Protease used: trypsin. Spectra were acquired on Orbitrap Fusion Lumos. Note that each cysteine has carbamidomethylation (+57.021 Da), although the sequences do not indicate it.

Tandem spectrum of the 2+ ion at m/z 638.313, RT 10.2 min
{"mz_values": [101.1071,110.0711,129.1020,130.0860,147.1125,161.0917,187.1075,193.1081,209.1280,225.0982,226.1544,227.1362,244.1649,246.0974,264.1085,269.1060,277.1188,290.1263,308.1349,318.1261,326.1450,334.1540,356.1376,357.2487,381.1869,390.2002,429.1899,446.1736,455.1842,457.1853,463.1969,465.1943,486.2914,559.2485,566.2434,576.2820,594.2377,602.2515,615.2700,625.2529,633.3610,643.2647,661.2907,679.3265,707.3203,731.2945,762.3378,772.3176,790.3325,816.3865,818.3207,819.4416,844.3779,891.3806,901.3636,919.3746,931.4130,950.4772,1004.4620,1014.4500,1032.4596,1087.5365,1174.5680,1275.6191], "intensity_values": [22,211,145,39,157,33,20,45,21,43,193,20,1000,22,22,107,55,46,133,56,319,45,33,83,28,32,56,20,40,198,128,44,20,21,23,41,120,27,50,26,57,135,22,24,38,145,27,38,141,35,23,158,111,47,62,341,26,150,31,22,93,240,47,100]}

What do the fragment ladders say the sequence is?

Precursor m/z 638.313, charge 2+, neutral mass 1274.611 Da.

y ladder (C-terminus first), start = water + proton (19.018):
y1 147.1125: +128.0947 = K
y2 244.1649: +97.0524 = P
y3 357.2487: +113.0838 = L/I
y4 486.2914: +129.0427 = E
y5 633.3610: +147.0696 = F
y6 819.4416: +186.0806 = W
y7 950.4772: +131.0356 = M
y8 1087.5365: +137.0593 = H
y9 1174.5680: +87.0315 = S
Delta (MH+ - last y): 101.05 = T

b series, N-terminal end first, starting from the mass of a proton (1.007):
b 326.1450: +325.1377 = residues not identified by this step
b 457.1853: +131.0403 = M
b 643.2647: +186.0794 = W
b 790.3325: +147.0678 = F
b 919.3746: +129.0421 = E
b 1032.4596: +113.0850 = L/I
Going from the last b ion to the whole peptide (MH+ minus water): 225.15 = a gap that may be K + P (this step gives no order)

The match is the peptide TSHMWFEIPK. Its calculated mass is 1274.612 Da. The masses do not tell L from I, so that choice is not read from the ladders.

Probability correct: 99%
Fragment annotation: 101.1071: Imm-K, 110.0711: Imm-H, 129.1020: y1-18, 130.0860: y1-17, 147.1125: y1, 161.0917: a2, 225.0982: int SH, 226.1544: y2-18, 227.1362: y2-17, 244.1649: y2, 269.1060: int HM, 277.1188: int FE, 308.1349: b3-18, 318.1261: int MW, 326.1450: b3, 334.1540: int WF, 356.1376: int SHM, 357.2487: y3, 390.2002: int FEI, 429.1899: a4, 455.1842: int HMW, 457.1853: b4, 463.1969: int WFE, 465.1943: int MWF, 486.2914: y4, 576.2820: int WFEI, 594.2377: int MWFE, 602.2515: int HMWF, 615.2700: a5, 625.2529: b5-18, 633.3610: y5, 643.2647: b5, 762.3378: a6, 772.3176: b6-18, 790.3325: b6, 819.4416: y6, 891.3806: a7, 901.3636: b7-18, 919.3746: b7, 950.4772: y7, 1004.4620: a8, 1014.4500: b8-18, 1032.4596: b8, 1087.5365: y8, 1174.5680: y9, 1275.6191: parent